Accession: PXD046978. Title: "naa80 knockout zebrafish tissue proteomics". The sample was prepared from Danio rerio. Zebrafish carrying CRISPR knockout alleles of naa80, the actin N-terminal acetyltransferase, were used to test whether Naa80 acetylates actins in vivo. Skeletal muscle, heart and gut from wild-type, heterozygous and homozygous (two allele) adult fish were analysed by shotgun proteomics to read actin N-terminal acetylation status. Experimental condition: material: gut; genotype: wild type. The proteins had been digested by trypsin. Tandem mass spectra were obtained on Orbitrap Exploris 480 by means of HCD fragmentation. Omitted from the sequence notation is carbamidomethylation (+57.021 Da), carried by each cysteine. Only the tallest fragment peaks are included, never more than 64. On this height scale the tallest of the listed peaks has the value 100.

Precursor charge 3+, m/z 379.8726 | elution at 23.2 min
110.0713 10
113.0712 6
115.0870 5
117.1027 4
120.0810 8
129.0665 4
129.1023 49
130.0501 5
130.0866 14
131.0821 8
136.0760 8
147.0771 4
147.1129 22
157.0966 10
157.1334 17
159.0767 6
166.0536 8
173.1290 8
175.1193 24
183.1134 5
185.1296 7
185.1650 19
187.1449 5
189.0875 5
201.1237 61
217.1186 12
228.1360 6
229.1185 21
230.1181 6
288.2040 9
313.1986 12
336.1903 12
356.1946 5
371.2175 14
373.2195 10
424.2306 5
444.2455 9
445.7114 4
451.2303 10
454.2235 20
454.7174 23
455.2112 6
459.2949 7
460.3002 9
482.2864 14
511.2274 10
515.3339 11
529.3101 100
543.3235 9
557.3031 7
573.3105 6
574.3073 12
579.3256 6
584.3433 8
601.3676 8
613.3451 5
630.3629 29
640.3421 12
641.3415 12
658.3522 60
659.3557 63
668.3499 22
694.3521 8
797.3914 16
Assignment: IVQEGEGHIR, 99%
Modified residues: none; Molecular formula: C48H80N16O16; Theoretical neutral mass: 1136.5938 Da; Explained intensity: 17%; Cleavages seen: 5 of 9; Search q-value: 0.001; Protein's organism: Danio rerio; Measured neutral mass: 1136.596 Da; Stretches of unproven order: I1-Q3, G5-E6, G7-H8
Assigned peaks: [(110.0713, "imm H"), (175.1193, "y1"), (185.1650, "a2"), (288.2040, "y2"), (454.2235, "y8-H2O^2+"), (454.7174, "y8-NH3^2+"), (482.2864, "y4"), (668.3499, "y6"), (797.3914, "y7")]